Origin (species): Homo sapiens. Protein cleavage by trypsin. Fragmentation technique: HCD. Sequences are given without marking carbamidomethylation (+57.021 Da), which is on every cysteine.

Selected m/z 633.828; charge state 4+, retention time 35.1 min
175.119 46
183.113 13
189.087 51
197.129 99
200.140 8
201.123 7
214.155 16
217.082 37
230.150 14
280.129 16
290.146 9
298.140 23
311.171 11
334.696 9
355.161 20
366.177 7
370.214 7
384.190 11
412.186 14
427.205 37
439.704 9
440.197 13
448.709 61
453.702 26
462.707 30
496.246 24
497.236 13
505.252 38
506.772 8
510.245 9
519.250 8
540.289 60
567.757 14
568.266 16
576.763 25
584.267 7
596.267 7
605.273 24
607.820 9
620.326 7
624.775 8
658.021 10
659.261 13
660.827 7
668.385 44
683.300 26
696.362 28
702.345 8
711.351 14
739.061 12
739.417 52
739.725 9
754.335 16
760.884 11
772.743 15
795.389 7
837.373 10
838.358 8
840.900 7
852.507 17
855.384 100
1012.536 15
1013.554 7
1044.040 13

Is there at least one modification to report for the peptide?
No.

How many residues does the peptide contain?
The peptide has 21 residues.

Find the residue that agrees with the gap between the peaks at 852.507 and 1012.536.
With a residue mass of 160.031, cysteine (C) with carbamidomethylation matches the gap of 160.029.

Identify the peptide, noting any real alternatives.
- SETKDLLFRDDTVCLAKLHDR (0.99)

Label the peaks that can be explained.
175.119 = y1, 189.087 = a2, 217.082 = b2, 290.146 = y2, 334.696 = y5(2+), 366.177 = internal-LHD, 370.214 = y6(2+), 427.205 = y3, 506.772 = y8(2+), 540.289 = y4, 620.326 = y15(3+), 658.021 = y16(3+), 660.827 = b11(2+), 668.385 = y5, 696.362 = y17(3+), 702.345 = b12-H2O(2+), 711.351 = b12(2+), 739.061 = y18(3+), 739.417 = y6, 760.884 = b13(2+), 772.743 = y19(3+), 840.900 = b14(2+), 852.507 = y7, 1012.536 = y8, 1044.040 = y17(2+)

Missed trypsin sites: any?
3 missed, following K4, R9 and K17.

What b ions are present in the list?
b2, b11, b12, b13 and b14.

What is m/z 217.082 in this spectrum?
The signal at m/z 217.082 corresponds to b2, namely the first 2 residues (SE), charge 1+.